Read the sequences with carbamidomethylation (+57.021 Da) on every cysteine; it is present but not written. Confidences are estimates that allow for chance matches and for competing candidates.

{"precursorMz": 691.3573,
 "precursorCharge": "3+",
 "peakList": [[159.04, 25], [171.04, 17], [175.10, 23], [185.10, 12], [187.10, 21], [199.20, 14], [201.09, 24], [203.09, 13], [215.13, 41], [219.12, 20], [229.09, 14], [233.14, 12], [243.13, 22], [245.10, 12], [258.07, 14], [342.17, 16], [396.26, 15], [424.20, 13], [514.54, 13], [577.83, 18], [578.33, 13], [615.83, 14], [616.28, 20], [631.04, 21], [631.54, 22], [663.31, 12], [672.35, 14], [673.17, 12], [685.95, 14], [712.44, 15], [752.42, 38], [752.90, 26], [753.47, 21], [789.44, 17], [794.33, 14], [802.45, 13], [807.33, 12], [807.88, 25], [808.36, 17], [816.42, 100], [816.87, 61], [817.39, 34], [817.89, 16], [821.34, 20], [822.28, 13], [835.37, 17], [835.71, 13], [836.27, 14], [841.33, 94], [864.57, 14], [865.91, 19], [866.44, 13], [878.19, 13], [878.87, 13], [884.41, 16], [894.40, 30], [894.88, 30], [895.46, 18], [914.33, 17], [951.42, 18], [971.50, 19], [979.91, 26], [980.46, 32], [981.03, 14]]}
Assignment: LGNGVQCLAMGWGLLGRNR (confidence 99%)
Mods: only the fixed ones
Formula: C88H146N30O24S2
Calculated mass: 2071.0568 Da
Precursor mass error: -3.2 ppm
Intensity explained: 27%
Backbone bonds with an ion: 10 of 18
Protein's organism: Homo sapiens
Fragment annotation:
- immonium W, 159.04
- b2, 171.04
- y1, 175.10
- b4, 342.17
- b5-NH3, 424.20
- y11++, 615.83
- y12++, 672.35
- y13++, 752.42
- y14++, 816.42
- y15++, 865.91
- y16++, 894.40
- y17++, 951.42
- y8, 971.50
- y18++, 980.46

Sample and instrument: Source organism: Homo sapiens. Pilot clinical proteomics study testing whether proteins measured in residual ThinPrep cervical cytology samples (notably MCM3 and EVPL) can discriminate women with no lesion (NILM), ASC-US and low-grade lesion or worse (≥LSIL). These runs are the label-free DDA shotgun analyses of individual patient ThinPrep samples, measured in monthly batches on two Orbitrap instruments; targeted PRM was used for quantification. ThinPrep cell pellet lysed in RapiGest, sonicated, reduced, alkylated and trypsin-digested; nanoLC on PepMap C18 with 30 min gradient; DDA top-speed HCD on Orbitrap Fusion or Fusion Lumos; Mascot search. Sample conditions: material: cervical cytology cells (ThinPrep liquid-based sample); method: Orbitrap Fusion, DDA. Digestion enzyme: trypsin. MS2 resolution: low (0.5 m/z tolerance).